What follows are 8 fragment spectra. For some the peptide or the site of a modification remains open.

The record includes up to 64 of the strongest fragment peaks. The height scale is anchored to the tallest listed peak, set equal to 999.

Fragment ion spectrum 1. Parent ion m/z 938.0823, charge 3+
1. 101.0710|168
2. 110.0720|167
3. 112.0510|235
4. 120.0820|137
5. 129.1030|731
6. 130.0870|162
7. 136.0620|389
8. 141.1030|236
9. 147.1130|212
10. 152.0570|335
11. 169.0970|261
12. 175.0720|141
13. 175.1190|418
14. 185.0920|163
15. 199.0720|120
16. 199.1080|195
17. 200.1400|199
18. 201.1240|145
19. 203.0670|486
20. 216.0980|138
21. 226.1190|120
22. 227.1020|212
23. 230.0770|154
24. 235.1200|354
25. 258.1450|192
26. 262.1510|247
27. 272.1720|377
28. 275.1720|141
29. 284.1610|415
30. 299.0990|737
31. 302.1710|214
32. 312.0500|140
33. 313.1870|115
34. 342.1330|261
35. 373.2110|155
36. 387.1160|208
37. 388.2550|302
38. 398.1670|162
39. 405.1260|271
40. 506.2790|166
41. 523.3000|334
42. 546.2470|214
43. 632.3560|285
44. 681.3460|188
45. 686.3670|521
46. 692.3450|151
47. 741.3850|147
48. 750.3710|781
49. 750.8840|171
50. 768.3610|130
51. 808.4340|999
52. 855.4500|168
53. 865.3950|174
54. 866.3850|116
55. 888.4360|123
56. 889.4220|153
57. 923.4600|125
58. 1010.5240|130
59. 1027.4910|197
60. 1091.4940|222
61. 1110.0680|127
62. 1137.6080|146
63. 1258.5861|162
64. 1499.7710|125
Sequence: DNS[Phospho]VGSQS[Phospho]PAPLPHQTLDPTSPPGPR
Est. probability: 0.75
Close rivals: DNS[Phospho]VGS[Phospho]QSPAPLPHQTLDPTSPPGPR (confidence 0.10); DNSVGS[Phospho]QS[Phospho]PAPLPHQTLDPTSPPGPR (confidence 0.05)
The fragments leave the site open.
Protein: Uncharacterized protein (NCU04102, Q1K6V4)
Identified fragments for the leading candidate:
101.0710  imm(Q)
110.0720  imm(H)
175.1190  y1+
230.0770  b2+
262.1510  y5++
272.1720  y2+
299.0990  b3-H3PO4+
398.1670  b4-H3PO4+
506.2790  y5-NH3+
523.3000  y5+
741.3850  y14-H2O++
808.4340  y8+
855.4500  y16++
923.4600  y9+
1110.0680  y22-H3PO4++
1137.6080  y11+
1499.7710  y14+

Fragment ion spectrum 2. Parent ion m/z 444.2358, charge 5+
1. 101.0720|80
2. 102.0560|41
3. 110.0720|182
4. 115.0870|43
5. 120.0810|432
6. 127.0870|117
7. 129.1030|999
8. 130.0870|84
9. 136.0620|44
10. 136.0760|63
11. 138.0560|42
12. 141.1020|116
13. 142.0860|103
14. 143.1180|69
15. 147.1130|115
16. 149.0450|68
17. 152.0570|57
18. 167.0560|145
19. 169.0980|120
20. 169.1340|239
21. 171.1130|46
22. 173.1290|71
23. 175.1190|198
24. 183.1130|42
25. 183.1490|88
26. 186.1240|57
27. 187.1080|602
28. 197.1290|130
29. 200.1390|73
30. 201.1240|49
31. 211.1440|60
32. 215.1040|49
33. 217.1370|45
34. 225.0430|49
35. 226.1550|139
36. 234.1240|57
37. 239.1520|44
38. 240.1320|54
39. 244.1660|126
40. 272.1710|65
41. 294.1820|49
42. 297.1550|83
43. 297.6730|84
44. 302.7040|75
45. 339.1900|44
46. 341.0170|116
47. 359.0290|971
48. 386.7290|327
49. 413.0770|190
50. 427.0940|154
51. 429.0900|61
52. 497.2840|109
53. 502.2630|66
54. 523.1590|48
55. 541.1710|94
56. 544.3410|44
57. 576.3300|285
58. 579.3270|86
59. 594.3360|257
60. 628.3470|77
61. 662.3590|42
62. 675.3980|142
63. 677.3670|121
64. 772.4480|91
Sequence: DVPKPAQKPPQQKT[Phospho]PPQPR
Est. probability: 0.90
Close rivals: none
Intensity explained: 19%
Bonds covered: 5 of 18
Protein: DNA repair protein rad9 (NCU00470, U9W3J3)
Stretches of unproven order: D1-V2, P3-T14, P16-Q17
Identified fragments:
101.0720  imm(Q)
175.1190  y1+
187.1080  a2+
215.1040  b2+
272.1710  y2+
297.6730  y5++
339.1900  y6-H3PO4++
497.2840  y4+
594.3360  y5+
628.3470  y11-H3PO4++
677.3670  y6-H3PO4+

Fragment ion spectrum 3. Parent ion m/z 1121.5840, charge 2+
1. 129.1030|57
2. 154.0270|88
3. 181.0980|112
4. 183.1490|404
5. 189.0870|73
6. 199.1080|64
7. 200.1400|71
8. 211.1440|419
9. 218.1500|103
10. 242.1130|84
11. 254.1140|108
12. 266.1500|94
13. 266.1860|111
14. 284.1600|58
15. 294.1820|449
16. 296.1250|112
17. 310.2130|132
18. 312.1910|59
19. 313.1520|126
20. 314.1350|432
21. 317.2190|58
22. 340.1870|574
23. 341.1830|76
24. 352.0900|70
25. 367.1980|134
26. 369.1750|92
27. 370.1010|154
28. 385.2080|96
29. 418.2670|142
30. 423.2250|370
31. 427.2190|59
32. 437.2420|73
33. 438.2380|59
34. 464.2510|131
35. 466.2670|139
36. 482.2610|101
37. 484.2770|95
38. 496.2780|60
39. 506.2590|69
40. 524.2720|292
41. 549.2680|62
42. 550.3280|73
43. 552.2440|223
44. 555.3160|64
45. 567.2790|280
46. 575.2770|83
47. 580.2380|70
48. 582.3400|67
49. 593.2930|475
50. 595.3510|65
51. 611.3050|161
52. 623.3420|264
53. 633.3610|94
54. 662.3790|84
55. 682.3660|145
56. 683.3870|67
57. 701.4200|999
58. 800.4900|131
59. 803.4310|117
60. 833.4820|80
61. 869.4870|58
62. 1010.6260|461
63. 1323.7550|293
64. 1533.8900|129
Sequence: STT[Phospho]PLEPIPTDPIVPSVTVAK
Est. probability: 0.75
Close rivals: S[Phospho]TTPLEPIPTDPIVPSVTVAK (confidence 0.20)
The fragments leave the site open.
Protein: CAP-Gly domain-containing protein (NCU07400, Q7S1L4)
Identified fragments for the leading candidate:
129.1030  y1-H2O+
189.0870  b2+
200.1400  y2-H2O+
218.1500  y2+
266.1500  internal VPS-H2O
284.1600  internal VPS
294.1820  internal IPT-H2O
296.1250  internal PTD-H2O
310.2130  internal PIV
312.1910  internal IPT
314.1350  internal PTD
317.2190  y3+
340.1870  internal PLE
352.0900  b3-H2O+
369.1750  b4-H3PO4+
370.1010  b3+
385.2080  internal PSVT
418.2670  y4+
427.2190  internal IPTD
437.2420  internal PLEP
482.2610  b5-H3PO4+
484.2770  internal PSVTV
524.2720  internal PIPTD
550.3280  internal PLEPI
552.2440  a5+
555.3160  internal PSVTVA
580.2380  b5+
611.3050  b6-H3PO4+
623.3420  internal PTDPIV
662.3790  y13++
701.4200  y7+
800.4900  y8+
1010.6260  y10+
1323.7550  y13+
1533.8900  y15+

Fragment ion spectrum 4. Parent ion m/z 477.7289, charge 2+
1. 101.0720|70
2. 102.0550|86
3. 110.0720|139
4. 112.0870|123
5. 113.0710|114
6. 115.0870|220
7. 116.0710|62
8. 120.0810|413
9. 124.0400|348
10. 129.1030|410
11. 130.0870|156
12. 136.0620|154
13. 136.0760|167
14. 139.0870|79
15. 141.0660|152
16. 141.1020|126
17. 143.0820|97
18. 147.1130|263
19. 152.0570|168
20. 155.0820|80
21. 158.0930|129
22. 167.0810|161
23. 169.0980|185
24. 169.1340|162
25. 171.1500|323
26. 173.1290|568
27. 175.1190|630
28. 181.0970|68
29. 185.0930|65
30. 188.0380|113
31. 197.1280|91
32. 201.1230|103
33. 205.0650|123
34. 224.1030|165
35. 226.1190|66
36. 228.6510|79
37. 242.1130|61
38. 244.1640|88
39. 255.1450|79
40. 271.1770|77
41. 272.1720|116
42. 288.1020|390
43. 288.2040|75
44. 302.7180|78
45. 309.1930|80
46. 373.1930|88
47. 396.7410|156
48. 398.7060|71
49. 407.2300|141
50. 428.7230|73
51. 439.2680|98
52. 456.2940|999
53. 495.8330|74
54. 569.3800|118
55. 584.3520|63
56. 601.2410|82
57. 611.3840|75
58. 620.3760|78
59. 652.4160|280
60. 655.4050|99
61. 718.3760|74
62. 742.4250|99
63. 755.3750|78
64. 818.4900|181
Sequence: GM[Oxidation]T[Phospho]IPALR
Est. probability: 0.99
Close rivals: none
Intensity explained: 31%
Bonds covered: 5 of 7
Protein: glutamate--tRNA ligase (NCU08894, Q1K698)
Stretches of unproven order: G1-M2, P5-A6
Identified fragments:
112.0870  imm(R-NH3)
141.0660  b2-CH4SO+
158.0930  y1-NH3+
175.1190  y1+
205.0650  b2+
228.6510  y4++
271.1770  y2-NH3+
288.1020  b3-H3PO4+
288.2040  y2+
439.2680  y4-NH3+
456.2940  y4+
569.3800  y5+
652.4160  y6-H3PO4+

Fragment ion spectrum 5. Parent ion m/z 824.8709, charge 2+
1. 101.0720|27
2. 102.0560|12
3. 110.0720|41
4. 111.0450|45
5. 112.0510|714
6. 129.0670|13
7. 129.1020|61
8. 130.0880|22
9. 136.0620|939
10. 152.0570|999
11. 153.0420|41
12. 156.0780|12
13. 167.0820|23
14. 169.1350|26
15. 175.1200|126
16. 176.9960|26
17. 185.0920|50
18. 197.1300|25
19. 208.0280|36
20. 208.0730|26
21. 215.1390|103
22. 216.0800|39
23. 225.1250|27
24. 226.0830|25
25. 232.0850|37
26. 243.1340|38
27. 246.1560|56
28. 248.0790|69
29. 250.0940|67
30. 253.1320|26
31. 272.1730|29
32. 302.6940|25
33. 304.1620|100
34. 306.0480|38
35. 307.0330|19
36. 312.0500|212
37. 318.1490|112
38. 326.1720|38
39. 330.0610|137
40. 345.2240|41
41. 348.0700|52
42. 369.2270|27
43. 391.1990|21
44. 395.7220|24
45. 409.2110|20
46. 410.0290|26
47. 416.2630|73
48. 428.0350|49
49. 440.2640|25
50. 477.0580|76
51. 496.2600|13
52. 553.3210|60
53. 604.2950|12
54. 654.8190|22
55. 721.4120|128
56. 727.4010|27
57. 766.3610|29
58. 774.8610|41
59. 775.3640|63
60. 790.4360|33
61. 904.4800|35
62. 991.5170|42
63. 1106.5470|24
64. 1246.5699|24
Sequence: ELTTDSNS[Phospho]PAHAVAR
Est. probability: 0.98
Close rivals: none
Intensity explained: 17%
Bonds covered: 7 of 14
Protein: RGS domain-containing protein (NCU08343, Q7SGS0)
Stretches of unproven order: E1-L2, T3-S8, P9-A10
Identified fragments:
102.0560  a1+
110.0720  imm(H)
175.1200  y1+
215.1390  a2+
225.1250  b2-H2O+
243.1340  b2+
246.1560  y2+
326.1720  b3-H2O+
345.2240  y3+
395.7220  y8-H3PO4++
416.2630  y4+
496.2600  y10-H3PO4++
553.3210  y5+
604.2950  y12-H3PO4++
654.8190  y13-H3PO4++
721.4120  y7+
790.4360  y8-H3PO4+
904.4800  y9-H3PO4+
991.5170  y10-H3PO4+

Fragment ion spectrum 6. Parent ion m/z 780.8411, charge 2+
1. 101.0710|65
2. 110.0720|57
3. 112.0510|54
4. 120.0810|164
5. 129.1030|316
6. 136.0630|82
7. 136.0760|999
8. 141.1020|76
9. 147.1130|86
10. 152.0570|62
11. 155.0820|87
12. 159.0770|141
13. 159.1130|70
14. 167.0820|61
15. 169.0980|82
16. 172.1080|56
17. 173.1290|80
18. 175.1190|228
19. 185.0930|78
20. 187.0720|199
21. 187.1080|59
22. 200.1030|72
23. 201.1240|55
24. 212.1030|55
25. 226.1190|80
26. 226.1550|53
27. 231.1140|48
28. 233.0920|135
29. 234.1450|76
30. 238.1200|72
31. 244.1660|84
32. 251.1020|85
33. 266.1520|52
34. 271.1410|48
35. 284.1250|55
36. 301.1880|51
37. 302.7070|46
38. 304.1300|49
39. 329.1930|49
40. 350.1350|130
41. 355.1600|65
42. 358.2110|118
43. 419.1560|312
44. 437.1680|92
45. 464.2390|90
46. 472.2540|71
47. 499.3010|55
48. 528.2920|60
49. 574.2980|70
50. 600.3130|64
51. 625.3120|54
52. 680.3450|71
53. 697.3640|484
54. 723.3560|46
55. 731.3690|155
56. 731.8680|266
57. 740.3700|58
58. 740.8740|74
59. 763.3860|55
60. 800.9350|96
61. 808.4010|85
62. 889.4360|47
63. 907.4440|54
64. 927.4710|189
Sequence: DAYSVFT[Phospho]PGANGGPK
Est. probability: 0.99
Close rivals: none
Intensity explained: 61%
Bonds covered: 10 of 14
Protein: protein-tyrosine-phosphatase (NCU05364, Q1K8L1)
Stretches of unproven order: D1-A2, V5-T7, G9-A10
Identified fragments:
120.0810  imm(F)
129.1030  y1-H2O+
136.0760  imm(Y)
147.1130  y1+
155.0820  internal PG
159.0770  a2+
159.1130  internal SV-CO
169.0980  internal SV-H2O
187.0720  b2+
187.1080  internal SV
212.1030  internal GGP
226.1190  internal PGA
226.1550  y2-H2O+
233.0920  internal YS-H2O
244.1660  y2+
251.1020  internal YS
301.1880  y3+
350.1350  b3+
358.2110  y4+
419.1560  b4-H2O+
437.1680  b4+
464.2390  y10-H3PO4++
472.2540  y5+
600.3130  y7+
680.3450  y8-NH3+
697.3640  y8+
927.4710  y10-H3PO4+

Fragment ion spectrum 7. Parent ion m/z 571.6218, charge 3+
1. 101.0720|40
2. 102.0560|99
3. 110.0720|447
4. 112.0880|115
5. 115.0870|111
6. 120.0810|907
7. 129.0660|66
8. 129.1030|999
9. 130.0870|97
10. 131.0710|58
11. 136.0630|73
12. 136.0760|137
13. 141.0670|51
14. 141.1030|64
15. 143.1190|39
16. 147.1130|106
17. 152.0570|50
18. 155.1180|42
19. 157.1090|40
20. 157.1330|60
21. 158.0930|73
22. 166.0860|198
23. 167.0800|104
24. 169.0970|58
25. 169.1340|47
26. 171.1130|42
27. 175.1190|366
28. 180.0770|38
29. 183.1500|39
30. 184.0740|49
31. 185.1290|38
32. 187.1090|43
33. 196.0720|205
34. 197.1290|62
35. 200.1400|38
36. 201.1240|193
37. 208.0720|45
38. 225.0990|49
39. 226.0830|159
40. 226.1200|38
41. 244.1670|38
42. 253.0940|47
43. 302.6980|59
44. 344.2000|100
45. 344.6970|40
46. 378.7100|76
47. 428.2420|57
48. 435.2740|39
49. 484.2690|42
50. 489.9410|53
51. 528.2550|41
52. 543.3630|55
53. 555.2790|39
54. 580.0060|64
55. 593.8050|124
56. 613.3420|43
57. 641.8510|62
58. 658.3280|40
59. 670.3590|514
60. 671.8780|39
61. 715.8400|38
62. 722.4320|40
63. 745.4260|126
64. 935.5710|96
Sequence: FKGGALS[Phospho]IGDLEGGRR
Est. probability: 0.90
Close rivals: none
Intensity explained: 32%
Bonds covered: 2 of 15
Protein: RNA polymerase-associated protein LEO1 (NCU03315, Q7SEM9)
Stretches of unproven order: F1-D10, L11-R15
Identified fragments:
102.0560  imm(E)
112.0880  imm(R-NH3)
120.0810  imm(F)
157.1090  y1-H2O+
158.0930  y1-NH3+
175.1190  y1+
344.2000  y6++
428.2420  y4-NH3+
613.3420  y12-H3PO4++
641.8510  y13-H3PO4++
670.3590  y6-NH3+

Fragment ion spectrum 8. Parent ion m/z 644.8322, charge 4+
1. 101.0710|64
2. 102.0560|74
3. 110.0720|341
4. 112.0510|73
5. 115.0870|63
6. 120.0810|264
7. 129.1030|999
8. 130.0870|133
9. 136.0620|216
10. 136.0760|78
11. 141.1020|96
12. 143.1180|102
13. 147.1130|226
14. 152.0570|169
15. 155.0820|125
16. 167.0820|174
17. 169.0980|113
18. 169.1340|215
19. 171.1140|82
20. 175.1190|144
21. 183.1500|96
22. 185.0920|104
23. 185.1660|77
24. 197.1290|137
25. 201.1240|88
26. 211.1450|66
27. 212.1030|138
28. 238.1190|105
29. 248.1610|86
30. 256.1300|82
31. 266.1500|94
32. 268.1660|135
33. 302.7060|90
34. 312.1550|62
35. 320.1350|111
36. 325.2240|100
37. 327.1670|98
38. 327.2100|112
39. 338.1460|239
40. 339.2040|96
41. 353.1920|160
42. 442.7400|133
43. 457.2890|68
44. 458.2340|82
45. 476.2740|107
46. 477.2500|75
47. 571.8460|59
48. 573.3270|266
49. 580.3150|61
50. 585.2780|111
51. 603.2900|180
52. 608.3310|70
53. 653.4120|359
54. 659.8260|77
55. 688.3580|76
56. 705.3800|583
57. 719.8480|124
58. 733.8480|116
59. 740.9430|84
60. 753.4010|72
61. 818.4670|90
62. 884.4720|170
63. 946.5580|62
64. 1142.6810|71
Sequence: EAHPPAPNTT[Phospho]PGLAPVKIPSTTATK
Est. probability: 0.65
Close rivals: EAHPPAPNT[Phospho]TPGLAPVKIPSTTATK (confidence 0.25)
The fragments leave the site open.
Protein: Vacuolar membrane-associated protein iml1 (iml1, Q7S9J6)
Identified fragments for the leading candidate:
102.0560  a1+
110.0720  imm(H)
129.1030  y1-H2O+
130.0870  y1-NH3+
147.1130  y1+
248.1610  y2+
266.1500  internal PPA
268.1660  internal PGL
320.1350  b3-H2O+
325.2240  internal PVK
338.1460  b3+
339.2040  internal PGLA
353.1920  y7++
477.2500  internal PPAPN
571.8460  y11++
585.2780  b6-H2O+
603.2900  b6+
608.3310  y6+
688.3580  y7-NH3+
705.3800  y7+
740.9430  y15++
818.4670  y8+
946.5580  y9+
1142.6810  y11+

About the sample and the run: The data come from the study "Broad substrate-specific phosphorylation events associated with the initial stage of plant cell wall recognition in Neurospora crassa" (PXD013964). The sample under study is from Neurospora crassa. The peptides come from proteins digested with trypsin. Instrument of acquisition: Q Exactive.